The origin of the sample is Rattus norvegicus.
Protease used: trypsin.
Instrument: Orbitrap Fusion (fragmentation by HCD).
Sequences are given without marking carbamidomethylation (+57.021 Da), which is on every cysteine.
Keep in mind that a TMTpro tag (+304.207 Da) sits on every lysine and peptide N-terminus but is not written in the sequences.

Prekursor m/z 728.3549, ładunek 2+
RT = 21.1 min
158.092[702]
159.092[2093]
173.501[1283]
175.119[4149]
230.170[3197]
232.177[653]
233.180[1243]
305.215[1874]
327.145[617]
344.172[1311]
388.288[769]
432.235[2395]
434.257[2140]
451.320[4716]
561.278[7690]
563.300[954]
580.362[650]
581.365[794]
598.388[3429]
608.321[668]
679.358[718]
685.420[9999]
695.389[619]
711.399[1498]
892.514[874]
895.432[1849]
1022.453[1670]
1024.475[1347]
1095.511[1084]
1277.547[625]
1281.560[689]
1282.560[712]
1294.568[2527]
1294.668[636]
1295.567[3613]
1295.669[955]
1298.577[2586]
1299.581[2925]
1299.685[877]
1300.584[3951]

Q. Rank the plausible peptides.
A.
- ESSATDEAWR (confidence 0.99)

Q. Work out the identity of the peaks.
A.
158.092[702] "y(1)-NH3"
159.092[2093] "W immonium"
173.501[1283] "?"
175.119[4149] "y(1)"
230.170[3197] "?"
232.177[653] "?"
233.180[1243] "?"
305.215[1874] "whole tag"
327.145[617] "?"
344.172[1311] "y(2)-NH3"
388.288[769] "?"
432.235[2395] "y(3)"
434.257[2140] "b(1)"
451.320[4716] "?"
561.278[7690] "y(4)"
563.300[954] "?"
580.362[650] "?"
581.365[794] "?"
598.388[3429] "?"
608.321[668] "b(3)"
679.358[718] "b(4)"
685.420[9999] "?"
695.389[619] "?"
711.399[1498] "?"
892.514[874] "?"
895.432[1849] "b(6)"
1022.453[1670] "y(9)"
1024.475[1347] "b(7)"
1095.511[1084] "b(8)"
1277.547[625] "?"
1281.560[689] "?"
1282.560[712] "?"
1294.568[2527] "?"
1294.668[636] "?"
1295.567[3613] "?"
1295.669[955] "?"
1298.577[2586] "?"
1299.581[2925] "?"
1299.685[877] "?"
1300.584[3951] "?"

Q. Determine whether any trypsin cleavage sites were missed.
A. The peptide contains none.

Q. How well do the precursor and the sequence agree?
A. The expected m/z is 728.3554, making the error -0.7 ppm.

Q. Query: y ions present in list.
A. y1, y3, y4 and y9.